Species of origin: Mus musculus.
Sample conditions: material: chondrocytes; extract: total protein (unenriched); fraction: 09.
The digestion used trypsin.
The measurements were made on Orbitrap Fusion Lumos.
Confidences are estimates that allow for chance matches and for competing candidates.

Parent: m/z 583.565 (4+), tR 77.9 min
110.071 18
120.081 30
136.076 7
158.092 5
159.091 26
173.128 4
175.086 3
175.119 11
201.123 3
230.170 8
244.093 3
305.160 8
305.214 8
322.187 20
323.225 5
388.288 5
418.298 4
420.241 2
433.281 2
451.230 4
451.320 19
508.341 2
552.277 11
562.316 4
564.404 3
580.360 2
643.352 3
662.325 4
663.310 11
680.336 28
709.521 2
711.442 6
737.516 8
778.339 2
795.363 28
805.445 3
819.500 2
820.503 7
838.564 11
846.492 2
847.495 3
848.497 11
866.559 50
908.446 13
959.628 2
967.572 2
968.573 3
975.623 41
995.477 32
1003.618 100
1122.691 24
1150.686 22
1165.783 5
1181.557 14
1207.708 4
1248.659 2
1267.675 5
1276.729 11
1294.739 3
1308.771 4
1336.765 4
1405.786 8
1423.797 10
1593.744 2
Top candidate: (tmtpro)-K(tmtpro)EHFWSIDQTEFR (confidence 0.99)
Mods: a TMTpro tag on the N-terminus and a TMTpro tag on K1
Chemical formula: C95[13C]14H161N23[15N]4O29
Share of listed intensity explained: 80%
Bond coverage: 12 of 12
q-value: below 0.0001
Taxon: Mus musculus
Marked peaks: 110.071 imm(H), 120.081 imm(F), 158.092 y1-NH3, 159.091 imm(W), 173.128 int SI-CO, 175.119 y1, 201.123 int SI, 244.093 int DQ, 305.160 y2-NH3, 305.214 intact tag, 322.187 y2, 451.230 y3, 552.277 y4, 662.325 y5-H2O, 663.310 y5-NH3, 680.336 y5, 709.521 a1, 737.516 b1, 778.339 y6-NH3, 795.363 y6, 838.564 a2, 866.559 b2, 908.446 y7, 975.623 a3, 995.477 y8, 1003.618 b3, 1122.691 a4, 1150.686 b4, 1181.557 y9, 1308.771 a5, 1336.765 b5, 1405.786 b6-H2O, 1423.797 b6